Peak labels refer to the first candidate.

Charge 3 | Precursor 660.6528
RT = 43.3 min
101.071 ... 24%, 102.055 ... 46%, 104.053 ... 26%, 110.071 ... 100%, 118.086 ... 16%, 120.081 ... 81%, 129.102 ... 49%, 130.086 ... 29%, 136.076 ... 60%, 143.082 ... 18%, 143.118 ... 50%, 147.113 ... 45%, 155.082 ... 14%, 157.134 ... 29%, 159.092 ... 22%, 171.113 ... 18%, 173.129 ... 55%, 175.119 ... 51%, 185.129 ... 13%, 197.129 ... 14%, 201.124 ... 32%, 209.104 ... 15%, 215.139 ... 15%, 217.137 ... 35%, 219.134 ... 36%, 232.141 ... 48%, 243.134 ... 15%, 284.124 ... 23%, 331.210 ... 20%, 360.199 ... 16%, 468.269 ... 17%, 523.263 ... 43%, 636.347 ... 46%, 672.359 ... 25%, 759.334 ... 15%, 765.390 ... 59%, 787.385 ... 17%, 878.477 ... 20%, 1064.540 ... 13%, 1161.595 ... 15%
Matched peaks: y1 +R (175.119), y2 +G (232.141), y3 +Q (360.199), y4 +Y (523.263), y5 +L (636.347), y6 +E (765.390), y7 +I (878.477), y9 +GE (1064.540), y10 +P (1161.595), a2 (217.137), int PGE (284.124), immonium Q (101.071), immonium E (102.055), immonium M (104.053), immonium Y (136.076)
Leading candidate: MLAGTEESPGEIELYQGR (very high, 99%)
Chemical formula: C84H134N22O31S
Share of listed intensity explained: 41%
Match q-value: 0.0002
Measured neutral mass: 1978.937 Da

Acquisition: The peptides come from proteins digested with trypsin. Fragmentation used: HCD.